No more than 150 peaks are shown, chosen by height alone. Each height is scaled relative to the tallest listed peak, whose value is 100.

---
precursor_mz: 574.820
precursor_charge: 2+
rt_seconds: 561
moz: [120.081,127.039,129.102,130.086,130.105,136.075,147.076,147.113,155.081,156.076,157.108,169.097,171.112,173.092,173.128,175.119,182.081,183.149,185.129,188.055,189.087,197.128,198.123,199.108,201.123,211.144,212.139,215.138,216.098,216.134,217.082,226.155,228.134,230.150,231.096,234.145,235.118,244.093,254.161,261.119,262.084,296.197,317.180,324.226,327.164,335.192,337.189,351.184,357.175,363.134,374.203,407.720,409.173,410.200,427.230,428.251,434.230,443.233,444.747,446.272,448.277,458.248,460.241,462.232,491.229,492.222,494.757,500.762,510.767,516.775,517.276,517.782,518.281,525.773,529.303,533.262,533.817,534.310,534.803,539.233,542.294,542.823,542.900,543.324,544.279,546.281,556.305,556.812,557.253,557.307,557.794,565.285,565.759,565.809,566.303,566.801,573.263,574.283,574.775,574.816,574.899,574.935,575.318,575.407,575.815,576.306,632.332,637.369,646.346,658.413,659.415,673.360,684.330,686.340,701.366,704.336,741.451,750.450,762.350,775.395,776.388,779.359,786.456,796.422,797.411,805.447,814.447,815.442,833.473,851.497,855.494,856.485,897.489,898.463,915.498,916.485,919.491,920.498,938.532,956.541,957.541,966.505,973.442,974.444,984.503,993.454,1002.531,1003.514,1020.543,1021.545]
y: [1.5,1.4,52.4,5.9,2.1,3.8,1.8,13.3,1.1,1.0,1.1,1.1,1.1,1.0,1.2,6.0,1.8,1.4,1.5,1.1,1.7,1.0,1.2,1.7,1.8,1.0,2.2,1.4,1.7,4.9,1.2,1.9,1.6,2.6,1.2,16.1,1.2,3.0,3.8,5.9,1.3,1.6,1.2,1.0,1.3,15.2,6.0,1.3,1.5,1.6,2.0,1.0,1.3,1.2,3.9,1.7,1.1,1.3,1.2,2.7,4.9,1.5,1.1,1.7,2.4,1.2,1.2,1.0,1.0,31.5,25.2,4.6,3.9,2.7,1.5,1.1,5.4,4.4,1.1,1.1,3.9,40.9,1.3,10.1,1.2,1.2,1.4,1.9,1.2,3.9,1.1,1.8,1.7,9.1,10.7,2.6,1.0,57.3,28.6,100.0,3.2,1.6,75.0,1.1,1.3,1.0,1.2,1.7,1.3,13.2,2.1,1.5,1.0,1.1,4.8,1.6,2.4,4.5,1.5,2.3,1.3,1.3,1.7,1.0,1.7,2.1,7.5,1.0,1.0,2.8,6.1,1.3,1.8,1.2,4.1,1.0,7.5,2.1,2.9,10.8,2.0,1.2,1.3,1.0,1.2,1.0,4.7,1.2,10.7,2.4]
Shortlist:
- KTNM[Oxidation]PIITSK (0.99)
Modified residues: oxidation on M4; Elemental formula: C49H89N13O16S; Share of listed intensity explained: 39%; Bonds covered: 8 of 9; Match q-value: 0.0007; Organism: Homo sapiens; Neutral mass: 1147.625 Da
Matched peaks: 129.10 is y1-H2O | 130.09 is y1-NH3 | 130.11 is y1-H2O iso1 | 147.11 is y1 | 212.14 is b2-H2O | 216.13 is y2-H2O | 230.15 is b2 | 234.15 is y2 | 317.18 is y3-H2O | 324.23 is PII internal | 327.16 is b3-NH3 | 335.19 is y3 | 351.18 is b6^2+ | 363.13 is TNM[Oxidation] internal | 427.23 is b4-CH4SO | 448.28 is y4 | 458.25 is b8^2+ | 491.23 is b4 | 510.77 is y9^2+ | 542.82 is prec-CH4SO^2+ | 543.32 is prec-CH4SO^2+ iso1 | 565.81 is prec-H2O^2+ | 566.30 is prec-NH3^2+ | 566.80 is prec-NH3^2+ iso1 | 637.37 is b6-CH4SO | 658.41 is y6 | 659.42 is y6 iso1 | 701.37 is b6 | 741.45 is y7-CH4SO | 750.45 is b7-CH4SO | 786.46 is a7 | 805.45 is y7 | 814.45 is b7 | 851.50 is b8-CH4SO | 855.49 is y8-CH4SO | 897.49 is b8-H2O | 898.46 is b8-NH3 | 915.50 is b8 | 919.49 is y8 | 920.50 is y8 iso1 | 938.53 is b9-CH4SO | 956.54 is y9-CH4SO | 957.54 is y9-CH4SO iso1 | 1002.53 is b9 | 1003.51 is y9-NH3 | 1020.54 is y9 | 1021.55 is y9 iso1

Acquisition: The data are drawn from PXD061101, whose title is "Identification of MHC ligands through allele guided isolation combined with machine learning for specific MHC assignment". Sample source (organism): Homo sapiens. Sample details: strain: LP-1; material: cell line MHC class I immunopeptides; extract: 50% acetonitrile C18 elution. Digestion: none; peptides measured without protease treatment. The instrument was Q Exactive, and the fragmentation method was HCD.